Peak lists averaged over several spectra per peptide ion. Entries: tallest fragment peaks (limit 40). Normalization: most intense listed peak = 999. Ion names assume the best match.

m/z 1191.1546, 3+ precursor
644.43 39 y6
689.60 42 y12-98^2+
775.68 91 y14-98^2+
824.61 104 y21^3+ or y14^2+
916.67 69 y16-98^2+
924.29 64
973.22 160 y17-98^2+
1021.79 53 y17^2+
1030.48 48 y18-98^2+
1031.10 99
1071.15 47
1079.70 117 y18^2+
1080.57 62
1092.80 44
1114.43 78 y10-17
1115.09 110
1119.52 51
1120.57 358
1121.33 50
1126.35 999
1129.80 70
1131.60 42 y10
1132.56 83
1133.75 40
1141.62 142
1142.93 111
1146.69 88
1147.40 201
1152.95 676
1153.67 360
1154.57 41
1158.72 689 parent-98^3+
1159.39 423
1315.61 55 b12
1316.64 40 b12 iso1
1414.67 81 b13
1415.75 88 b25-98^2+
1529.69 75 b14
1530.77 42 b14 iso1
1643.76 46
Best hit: KNSSNNNNNNTIVDIS(+79.97)DGDYT(+79.97)NDEEGTNKPK
Estimated confidence: possible
Also possible: KNSSNNNNNNTIVDIS(+79.97)DGDYTNDEEGT(+79.97)NKPK (unlikely); KNSSNNNNNNTIVDIS(+79.97)DGDY(+79.97)TNDEEGTNKPK (unlikely)

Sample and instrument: The sample was obtained from Plasmodium falciparum. The method of fragmentation was CID. MS2 resolution: low (0.5 m/z tolerance).